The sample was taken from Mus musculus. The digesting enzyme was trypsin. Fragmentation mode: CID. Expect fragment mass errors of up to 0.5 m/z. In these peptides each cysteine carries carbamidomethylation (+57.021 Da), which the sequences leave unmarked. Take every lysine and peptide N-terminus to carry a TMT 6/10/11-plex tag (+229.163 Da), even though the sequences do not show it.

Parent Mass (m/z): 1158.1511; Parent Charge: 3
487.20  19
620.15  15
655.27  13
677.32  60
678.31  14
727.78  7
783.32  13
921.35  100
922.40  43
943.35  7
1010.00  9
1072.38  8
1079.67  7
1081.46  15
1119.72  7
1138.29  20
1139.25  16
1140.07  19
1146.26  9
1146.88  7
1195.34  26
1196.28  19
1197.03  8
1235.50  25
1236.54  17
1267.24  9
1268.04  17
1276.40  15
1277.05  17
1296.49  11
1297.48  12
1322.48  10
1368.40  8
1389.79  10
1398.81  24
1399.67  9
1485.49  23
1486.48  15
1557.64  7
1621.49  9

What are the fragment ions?
y8	921.35
y6	677.32
y8 M+1	922.40
y11	1195.34
b9	1235.50
b23 2+	1398.81
b11	1485.49
y10	1138.29
y11 M+1	1196.28
b2	487.20
b9 M+1	1236.54
y10 M+1	1139.25
y5	620.15
y9	1081.46
b21 2+	1276.40
b11 M+1	1486.48
y6 M+1	678.31
b6	783.32
b4	655.27
y12	1296.49
b10	1322.48
b27 2+	1621.49
b15 2+	1010.00
b8	1072.38
b17-H2O 2+	1079.67
y20 2+	1119.72
b7	943.35
y14 2+	727.78
y28 2+	1557.64

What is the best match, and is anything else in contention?
EQPAGACEYSYCEDESATGGCPFGPYQGR (prob. 0.99)

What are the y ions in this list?
y5, y6, y8, y9, y10, y11, y12, y14, y20 and y28.

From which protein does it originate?
Patatin-like phospholipase domain-containing protein 6 (Pnpla6, Q3TRM4), residues 452 to 480.

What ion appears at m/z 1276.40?
The ion at m/z 1276.40 is b21 2+, corresponding to the first 21 residues (EQPAGACEYSYCEDESATGGC), charge 2+.

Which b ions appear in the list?
b2, b4, b6, b7, b8, b9, b10, b11, b15, b21, b23 and b27.